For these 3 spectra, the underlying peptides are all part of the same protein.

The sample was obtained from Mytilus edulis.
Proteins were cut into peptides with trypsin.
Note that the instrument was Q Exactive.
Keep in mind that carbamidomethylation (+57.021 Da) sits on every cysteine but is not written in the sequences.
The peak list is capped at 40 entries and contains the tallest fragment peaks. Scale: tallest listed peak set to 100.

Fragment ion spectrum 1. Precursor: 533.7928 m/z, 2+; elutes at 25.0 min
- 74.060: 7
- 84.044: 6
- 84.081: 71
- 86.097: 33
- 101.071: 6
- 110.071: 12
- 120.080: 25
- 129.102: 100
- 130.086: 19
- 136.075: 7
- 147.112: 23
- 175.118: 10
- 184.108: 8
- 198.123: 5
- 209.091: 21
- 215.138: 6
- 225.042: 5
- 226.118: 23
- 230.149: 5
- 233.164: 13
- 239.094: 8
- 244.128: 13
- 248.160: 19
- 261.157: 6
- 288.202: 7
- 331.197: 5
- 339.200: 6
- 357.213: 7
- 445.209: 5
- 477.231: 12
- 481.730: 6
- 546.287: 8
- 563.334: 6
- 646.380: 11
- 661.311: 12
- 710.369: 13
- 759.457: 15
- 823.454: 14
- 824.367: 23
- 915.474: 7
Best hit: DKLM(ox)TTITK (prob. 99%)
Fragment annotation: y1 = 147.112, y2 = 248.160, y5 = 563.334, y6 = 710.369, y7 = 823.454, b2 = 244.128, b3 = 357.213, y1-H2O = 129.102, y1-NH3 = 130.086, y2-H2O = 230.149, y7-CH4SO = 759.457, b2-H2O = 226.118, b3-H2O = 339.200, imm T = 74.060, imm K-NH3 = 84.081, imm L/I = 86.097

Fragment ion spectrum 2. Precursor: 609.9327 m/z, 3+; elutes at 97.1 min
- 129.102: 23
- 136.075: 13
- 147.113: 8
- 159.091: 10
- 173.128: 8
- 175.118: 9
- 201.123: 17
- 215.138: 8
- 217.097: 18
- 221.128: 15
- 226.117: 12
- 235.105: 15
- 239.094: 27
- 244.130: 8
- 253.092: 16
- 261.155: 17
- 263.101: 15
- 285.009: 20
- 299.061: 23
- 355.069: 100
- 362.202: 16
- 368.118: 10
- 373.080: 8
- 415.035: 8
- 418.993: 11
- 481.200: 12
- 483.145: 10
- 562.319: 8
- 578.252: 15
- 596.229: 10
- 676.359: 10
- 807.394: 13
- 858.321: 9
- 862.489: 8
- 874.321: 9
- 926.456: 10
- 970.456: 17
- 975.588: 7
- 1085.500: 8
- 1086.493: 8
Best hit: FDIDDHDYMNSLTNK (prob. 99%)
Fragment annotation: y1 = 147.113, y2 = 261.155, y3 = 362.202, y5 = 562.319, y6 = 676.359, y7 = 807.394, y8 = 970.456, y9 = 1085.500, b2 = 263.101, b7 = 858.321, y1-H2O = 129.102, y2-NH3 = 244.130, a2 = 235.105, int. DDH = 368.118, int. IDDH = 481.200, int. DDHD = 483.145, imm Y = 136.075

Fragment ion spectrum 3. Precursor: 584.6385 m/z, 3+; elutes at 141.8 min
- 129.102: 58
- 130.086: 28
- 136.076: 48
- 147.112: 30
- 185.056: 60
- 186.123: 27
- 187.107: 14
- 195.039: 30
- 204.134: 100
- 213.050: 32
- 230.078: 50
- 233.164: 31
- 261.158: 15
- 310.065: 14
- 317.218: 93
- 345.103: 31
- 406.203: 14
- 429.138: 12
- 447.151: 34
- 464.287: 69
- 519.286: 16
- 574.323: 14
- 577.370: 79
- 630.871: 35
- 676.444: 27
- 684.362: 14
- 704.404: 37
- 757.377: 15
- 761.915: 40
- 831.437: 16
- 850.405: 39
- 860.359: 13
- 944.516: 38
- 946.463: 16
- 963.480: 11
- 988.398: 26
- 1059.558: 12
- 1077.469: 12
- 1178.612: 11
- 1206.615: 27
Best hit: DNDFIRDEAVLFLGK (prob. 99%)
Fragment annotation: y1 = 147.112, y2 = 204.134, y3 = 317.218, y4 = 464.287, y5 = 577.370, y6 = 676.444, y10^2 = 574.323, y11^2 = 630.871, y12^2 = 704.404, y13^2 = 761.915, b2 = 230.078, b3 = 345.103, y1-H2O = 129.102, y1-NH3 = 130.086, y2-H2O = 186.123, y2-NH3 = 187.107, b2-NH3 = 213.050, b8-NH3 = 988.398, int. FI-CO = 233.164, int. FI = 261.158

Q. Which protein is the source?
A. 1-phosphatidylinositol-5-phosphate 4-kinase (MEDL_59302, A0A8S3UTM7).

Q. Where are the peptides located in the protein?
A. FDIDDHDYMNSLTNK (94-108), DNDFIRDEAVLFLGK (246-260), DKLMTTITK (264-272).

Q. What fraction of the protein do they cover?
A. 9% coverage, from 39 of 424 residues.